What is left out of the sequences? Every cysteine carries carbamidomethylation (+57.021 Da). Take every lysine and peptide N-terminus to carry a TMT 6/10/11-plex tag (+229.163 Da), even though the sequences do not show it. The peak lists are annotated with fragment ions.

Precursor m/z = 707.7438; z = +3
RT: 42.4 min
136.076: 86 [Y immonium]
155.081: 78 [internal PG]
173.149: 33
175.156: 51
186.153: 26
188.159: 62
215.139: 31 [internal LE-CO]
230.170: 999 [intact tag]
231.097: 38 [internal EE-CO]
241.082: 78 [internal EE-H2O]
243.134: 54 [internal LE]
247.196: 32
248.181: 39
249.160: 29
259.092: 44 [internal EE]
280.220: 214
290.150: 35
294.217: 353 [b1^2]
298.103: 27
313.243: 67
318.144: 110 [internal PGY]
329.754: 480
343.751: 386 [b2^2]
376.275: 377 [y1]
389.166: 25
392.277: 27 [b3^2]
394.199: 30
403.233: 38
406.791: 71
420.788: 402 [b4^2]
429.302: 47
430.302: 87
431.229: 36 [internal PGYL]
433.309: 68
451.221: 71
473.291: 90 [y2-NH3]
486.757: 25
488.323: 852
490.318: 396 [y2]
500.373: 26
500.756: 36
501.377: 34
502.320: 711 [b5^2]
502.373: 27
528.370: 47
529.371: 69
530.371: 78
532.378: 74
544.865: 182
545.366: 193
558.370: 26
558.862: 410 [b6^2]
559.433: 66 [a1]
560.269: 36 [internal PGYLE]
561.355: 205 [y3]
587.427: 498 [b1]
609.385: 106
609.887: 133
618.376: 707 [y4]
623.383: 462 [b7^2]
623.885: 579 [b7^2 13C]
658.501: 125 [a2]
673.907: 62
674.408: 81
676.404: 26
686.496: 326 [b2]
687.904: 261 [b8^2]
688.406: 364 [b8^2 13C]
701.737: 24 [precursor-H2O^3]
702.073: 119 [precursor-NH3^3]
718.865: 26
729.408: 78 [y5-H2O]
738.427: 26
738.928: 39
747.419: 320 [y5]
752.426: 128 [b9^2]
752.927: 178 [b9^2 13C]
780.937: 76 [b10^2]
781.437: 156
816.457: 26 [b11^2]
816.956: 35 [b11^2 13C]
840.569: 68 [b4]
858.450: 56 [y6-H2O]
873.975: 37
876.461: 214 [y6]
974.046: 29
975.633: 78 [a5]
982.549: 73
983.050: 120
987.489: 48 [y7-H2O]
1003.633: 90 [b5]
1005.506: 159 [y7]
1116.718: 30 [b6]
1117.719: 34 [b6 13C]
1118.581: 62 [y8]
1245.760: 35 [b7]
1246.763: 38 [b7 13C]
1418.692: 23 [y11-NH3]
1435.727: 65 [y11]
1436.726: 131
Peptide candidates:
1. KVPGYLEEEGANK, 99%
Modifications: only the fixed ones
Molecular formula: C87[13C]12H160N19[15N]3O28
Theoretical neutral mass: 2120.2086 Da
Mass error: +0.5 ppm
Bond coverage: 12 of 12
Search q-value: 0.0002
Measured neutral mass: 2120.210 Da
Residues the ladder does not order: none

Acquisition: The peptides come from proteins digested with trypsin.